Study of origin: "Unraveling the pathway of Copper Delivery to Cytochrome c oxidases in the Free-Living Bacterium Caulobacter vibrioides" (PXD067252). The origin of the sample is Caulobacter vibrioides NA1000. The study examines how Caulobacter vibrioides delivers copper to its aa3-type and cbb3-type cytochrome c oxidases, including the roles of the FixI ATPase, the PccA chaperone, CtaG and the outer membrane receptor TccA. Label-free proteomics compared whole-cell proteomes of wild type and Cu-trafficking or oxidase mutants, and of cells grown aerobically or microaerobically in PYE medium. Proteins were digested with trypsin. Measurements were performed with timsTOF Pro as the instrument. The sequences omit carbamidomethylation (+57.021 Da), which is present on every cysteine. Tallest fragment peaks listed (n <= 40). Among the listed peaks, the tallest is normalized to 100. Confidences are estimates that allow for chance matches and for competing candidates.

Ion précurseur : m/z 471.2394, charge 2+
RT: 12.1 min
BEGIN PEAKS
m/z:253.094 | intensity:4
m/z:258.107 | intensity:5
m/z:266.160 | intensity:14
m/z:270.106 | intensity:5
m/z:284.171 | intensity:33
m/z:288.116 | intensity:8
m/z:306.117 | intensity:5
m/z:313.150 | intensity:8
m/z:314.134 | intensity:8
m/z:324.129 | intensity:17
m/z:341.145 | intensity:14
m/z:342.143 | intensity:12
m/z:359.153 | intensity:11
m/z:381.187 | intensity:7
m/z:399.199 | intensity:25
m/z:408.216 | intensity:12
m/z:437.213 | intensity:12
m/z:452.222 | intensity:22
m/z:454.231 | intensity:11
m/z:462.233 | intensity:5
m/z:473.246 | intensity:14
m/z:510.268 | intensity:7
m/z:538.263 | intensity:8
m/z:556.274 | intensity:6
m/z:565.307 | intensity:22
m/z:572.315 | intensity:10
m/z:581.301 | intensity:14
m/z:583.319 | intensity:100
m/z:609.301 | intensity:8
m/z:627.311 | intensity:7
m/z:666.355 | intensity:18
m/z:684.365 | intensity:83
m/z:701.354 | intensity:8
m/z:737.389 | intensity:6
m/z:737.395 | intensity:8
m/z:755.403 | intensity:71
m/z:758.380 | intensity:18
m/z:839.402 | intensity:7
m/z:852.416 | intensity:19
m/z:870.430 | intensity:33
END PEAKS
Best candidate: ADATIADHK
Match probability: 0.99
Molecular formula: C39H64N12O15
Explained intensity: 76%
Backbone bonds with an ion: 6 of 8
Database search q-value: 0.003
Source protein: Phosphoglycerate mutase (CCNA_02152, A0A0H3C9Z2)
Termini: one end was not made by the enzyme
Residues the ladder does not order: I5-A6, H8-K9
Peaks accounted for:
BEGIN PEAKS
m/z:253.094 | intensity:4 | ann:int DH
m/z:258.107 | intensity:5 | ann:b_3
m/z:266.160 | intensity:14 | ann:y_2-H2O
m/z:270.106 | intensity:5 | ann:unknown
m/z:284.171 | intensity:33 | ann:y_2
m/z:288.116 | intensity:8 | ann:unknown
m/z:306.117 | intensity:5 | ann:unknown
m/z:313.150 | intensity:8 | ann:unknown
m/z:314.134 | intensity:8 | ann:unknown
m/z:324.129 | intensity:17 | ann:int ADH
m/z:341.145 | intensity:14 | ann:b_4-H2O
m/z:342.143 | intensity:12 | ann:unknown
m/z:359.153 | intensity:11 | ann:b_4
m/z:381.187 | intensity:7 | ann:y_3-H2O
m/z:399.199 | intensity:25 | ann:y_3
m/z:408.216 | intensity:12 | ann:unknown
m/z:437.213 | intensity:12 | ann:int IADH
m/z:452.222 | intensity:22 | ann:y_4-H2O
m/z:454.231 | intensity:11 | ann:b_5-H2O
m/z:462.233 | intensity:5 | ann:prec-H2O++
m/z:473.246 | intensity:14 | ann:unknown
m/z:510.268 | intensity:7 | ann:unknown
m/z:538.263 | intensity:8 | ann:unknown
m/z:556.274 | intensity:6 | ann:unknown
m/z:565.307 | intensity:22 | ann:y_5-H2O
m/z:572.315 | intensity:10 | ann:unknown
m/z:581.301 | intensity:14 | ann:unknown
m/z:583.319 | intensity:100 | ann:y_5
m/z:609.301 | intensity:8 | ann:unknown
m/z:627.311 | intensity:7 | ann:unknown
m/z:666.355 | intensity:18 | ann:y_6-H2O
m/z:684.365 | intensity:83 | ann:y_6
m/z:701.354 | intensity:8 | ann:unknown
m/z:737.389 | intensity:6 | ann:unknown
m/z:737.395 | intensity:8 | ann:y_7-H2O
m/z:755.403 | intensity:71 | ann:y_7
m/z:758.380 | intensity:18 | ann:unknown
m/z:839.402 | intensity:7 | ann:unknown
m/z:852.416 | intensity:19 | ann:y_8-H2O
m/z:870.430 | intensity:33 | ann:y_8
END PEAKS